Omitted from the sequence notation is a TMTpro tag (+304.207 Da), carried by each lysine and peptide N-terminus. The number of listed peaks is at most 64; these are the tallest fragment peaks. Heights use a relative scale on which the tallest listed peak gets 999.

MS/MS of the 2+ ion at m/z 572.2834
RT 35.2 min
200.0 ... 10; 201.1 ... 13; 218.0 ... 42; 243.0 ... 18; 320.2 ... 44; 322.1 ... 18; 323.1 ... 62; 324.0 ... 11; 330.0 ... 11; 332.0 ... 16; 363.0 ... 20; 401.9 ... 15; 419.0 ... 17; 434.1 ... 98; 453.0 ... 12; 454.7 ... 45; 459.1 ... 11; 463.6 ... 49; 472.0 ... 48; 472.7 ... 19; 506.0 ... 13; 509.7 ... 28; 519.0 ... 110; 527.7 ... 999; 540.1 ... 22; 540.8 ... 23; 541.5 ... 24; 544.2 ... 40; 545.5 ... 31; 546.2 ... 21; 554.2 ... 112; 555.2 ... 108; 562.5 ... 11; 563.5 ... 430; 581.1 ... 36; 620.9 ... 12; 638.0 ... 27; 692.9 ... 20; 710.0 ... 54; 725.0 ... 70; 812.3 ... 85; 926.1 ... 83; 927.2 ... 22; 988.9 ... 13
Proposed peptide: EFGSSNQA, 0.99
PTMs: only the fixed ones
Calculated monoisotopic mass: 1142.5529 Da
Error: -0.5 ppm
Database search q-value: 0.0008
Order not fixed by the main ion series: Q7-A8
Marked peaks:
218.0: y2
332.0: y3
434.1: b1
563.5: precursor-H2O²⁺
581.1: b2
638.0: b3
710.0: y7
725.0: b4
812.3: b5
926.1: b6
927.2: b6 iso1

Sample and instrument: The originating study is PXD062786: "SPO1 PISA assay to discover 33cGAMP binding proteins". Organism: Bacillus phage SPO1. Sample conditions: material: phage-infected cell lysate; extract: soluble protein after heat treatment (PISA); multiplexed conditions: buffer control, 3′3′-cGAMP 200 µM, 3′3′-cGG 200 µM; heat gradient 48–58 °C. For digestion, trypsin was used. Setup: Orbitrap Eclipse, CID. MS2 resolution: low (0.5 m/z tolerance).